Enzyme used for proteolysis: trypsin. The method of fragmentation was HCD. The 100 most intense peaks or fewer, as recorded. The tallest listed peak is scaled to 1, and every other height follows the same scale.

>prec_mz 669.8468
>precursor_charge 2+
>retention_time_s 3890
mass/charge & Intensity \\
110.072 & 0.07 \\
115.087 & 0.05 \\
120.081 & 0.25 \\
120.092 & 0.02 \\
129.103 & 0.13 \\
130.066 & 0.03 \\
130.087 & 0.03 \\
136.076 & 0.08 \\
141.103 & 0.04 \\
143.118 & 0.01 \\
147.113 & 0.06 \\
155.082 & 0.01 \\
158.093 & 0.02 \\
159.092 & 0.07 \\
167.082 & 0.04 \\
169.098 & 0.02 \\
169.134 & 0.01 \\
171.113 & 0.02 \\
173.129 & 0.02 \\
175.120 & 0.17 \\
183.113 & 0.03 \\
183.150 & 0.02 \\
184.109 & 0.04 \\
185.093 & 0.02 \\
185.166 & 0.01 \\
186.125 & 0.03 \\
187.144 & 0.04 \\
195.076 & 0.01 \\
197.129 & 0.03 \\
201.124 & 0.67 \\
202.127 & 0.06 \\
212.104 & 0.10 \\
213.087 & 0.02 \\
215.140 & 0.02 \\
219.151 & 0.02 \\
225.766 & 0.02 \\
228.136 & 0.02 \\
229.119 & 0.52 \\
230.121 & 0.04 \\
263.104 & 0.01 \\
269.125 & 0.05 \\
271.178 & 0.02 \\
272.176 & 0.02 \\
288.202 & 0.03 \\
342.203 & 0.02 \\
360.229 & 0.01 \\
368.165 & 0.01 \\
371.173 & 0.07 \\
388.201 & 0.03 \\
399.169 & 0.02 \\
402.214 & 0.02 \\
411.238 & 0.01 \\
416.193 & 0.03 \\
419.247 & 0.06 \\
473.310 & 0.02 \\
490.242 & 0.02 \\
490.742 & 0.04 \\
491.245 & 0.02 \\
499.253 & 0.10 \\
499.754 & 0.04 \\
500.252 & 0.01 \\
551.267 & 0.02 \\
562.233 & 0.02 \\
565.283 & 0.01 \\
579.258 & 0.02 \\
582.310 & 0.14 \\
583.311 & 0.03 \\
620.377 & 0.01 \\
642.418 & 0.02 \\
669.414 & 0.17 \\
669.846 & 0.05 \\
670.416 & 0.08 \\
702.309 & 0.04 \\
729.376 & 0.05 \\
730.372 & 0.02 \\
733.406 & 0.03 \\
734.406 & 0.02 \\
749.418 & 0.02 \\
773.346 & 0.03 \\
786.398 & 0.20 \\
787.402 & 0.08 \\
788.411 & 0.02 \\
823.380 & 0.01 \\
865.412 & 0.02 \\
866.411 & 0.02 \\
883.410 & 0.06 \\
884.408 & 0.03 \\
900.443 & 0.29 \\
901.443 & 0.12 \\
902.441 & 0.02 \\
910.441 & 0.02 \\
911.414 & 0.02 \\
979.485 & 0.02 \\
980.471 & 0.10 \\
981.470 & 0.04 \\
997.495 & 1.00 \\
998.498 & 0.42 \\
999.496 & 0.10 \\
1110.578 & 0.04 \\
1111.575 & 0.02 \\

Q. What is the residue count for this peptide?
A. Residue count: 11.

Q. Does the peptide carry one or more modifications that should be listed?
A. No modifications to list.

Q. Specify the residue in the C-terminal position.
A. That is arginine (R).

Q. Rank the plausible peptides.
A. DLIPNGFYMLR
Confidence in the match: 99%

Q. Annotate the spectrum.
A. y1 at 175.120 | y2 at 288.202 | y3 at 419.247 | y4 at 582.310 | y5 at 729.376 | y6 at 786.398 | y7 at 900.443 | y8 at 997.495 | y8^2 at 499.253 | y9 at 1110.578 | b2 at 229.119 | b3 at 342.203 | y1-NH3 at 158.093 | y2-NH3 at 271.178 | y3-NH3 at 402.214 | y4-NH3 at 565.283 | y7-NH3 at 883.410 | y8-NH3 at 980.471 | y8-NH3^2 at 490.742 | a2 at 201.124 | p^2 at 669.846 | int PN-CO at 184.109 | int PN at 212.104 | int PNG at 269.125 | int PNGF at 416.193 | int PNGFY at 579.258 | imm(F) at 120.081 | imm(Y) at 136.076 | a2 13C at 202.127 | b2 13C at 230.121 | y8-NH3^2 13C at 491.245 | y8^2 13C at 499.754 | y8^2 13C2 at 500.252 | y4 13C at 583.311 | y6 13C at 787.402 | y6 13C2 at 788.411 | y7-NH3 13C at 884.408 | y7 13C at 901.443 | y7 13C2 at 902.441 | y8-NH3 13C at 981.470 | y8 13C at 998.498 | y8 13C2 at 999.496 | y9 13C at 1111.575

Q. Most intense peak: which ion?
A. The m/z 997.495 peak is y8, meaning the last 8 residues (PNGFYMLR), charge 1+.

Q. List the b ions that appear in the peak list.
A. b2 and b3.

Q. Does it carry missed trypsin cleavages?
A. No missed cleavages.

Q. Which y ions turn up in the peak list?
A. y1, y2, y3, y4, y5, y6, y7, y8 and y9.